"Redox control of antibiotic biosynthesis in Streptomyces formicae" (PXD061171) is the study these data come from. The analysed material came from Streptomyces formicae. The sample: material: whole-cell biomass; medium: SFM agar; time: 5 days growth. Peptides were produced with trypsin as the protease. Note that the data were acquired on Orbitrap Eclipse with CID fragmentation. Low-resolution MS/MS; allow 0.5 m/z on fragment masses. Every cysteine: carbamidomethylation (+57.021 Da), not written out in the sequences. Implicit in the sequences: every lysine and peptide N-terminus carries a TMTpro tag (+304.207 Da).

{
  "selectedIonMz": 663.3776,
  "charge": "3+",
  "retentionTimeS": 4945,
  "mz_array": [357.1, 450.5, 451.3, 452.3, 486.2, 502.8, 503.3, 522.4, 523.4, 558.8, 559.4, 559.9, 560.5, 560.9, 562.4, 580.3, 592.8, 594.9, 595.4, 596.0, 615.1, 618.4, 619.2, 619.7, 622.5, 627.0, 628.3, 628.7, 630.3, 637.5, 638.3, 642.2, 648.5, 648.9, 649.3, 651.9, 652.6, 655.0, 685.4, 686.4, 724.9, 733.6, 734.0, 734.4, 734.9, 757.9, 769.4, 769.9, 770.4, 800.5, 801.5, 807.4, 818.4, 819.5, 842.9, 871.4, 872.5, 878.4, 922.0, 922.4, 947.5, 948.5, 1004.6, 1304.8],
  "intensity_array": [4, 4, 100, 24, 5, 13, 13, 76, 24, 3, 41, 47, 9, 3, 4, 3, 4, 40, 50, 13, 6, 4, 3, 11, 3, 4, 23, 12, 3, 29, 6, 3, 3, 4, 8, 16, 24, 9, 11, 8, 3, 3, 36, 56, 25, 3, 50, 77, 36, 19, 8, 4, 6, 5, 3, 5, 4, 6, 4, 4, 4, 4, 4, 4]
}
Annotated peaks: 451.3 = y1+ +K, 522.4 = y2+ +A, 685.4 = y3+ +Y, 800.5 = y4+ +D, 871.4 = y5+ +A, 618.4 = b3+ +DVV, 818.4 = b5+ +TV, 947.5 = b6+ +E, 1004.6 = b7+ +G, 502.8 = b7++, 559.4 = b8++ +L, 594.9 = b9++ +A, 652.6 = b10++ +D, 734.0 = b11++ +Y, 769.9 = b12++ +A, 452.3 = y1+ iso1, 523.4 = y2+ iso1, 801.5 = y4+ iso1
Shortlist: {"DVVTVEGLADYAK": "almost certain"}
Mods: only the fixed ones | Precursor error: -0.7 ppm | Intensity explained: 49% | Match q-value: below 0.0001 | Protein: Xanthine dehydrogenase iron-sulfur subunit (KY5_6396, A0A291QIU7) | Residues: 71-83 | Taxon: Streptomyces formicae | Precursor neutral mass: 1987.111 Da | Order not shown by the fragments: D1-V3, T4-V5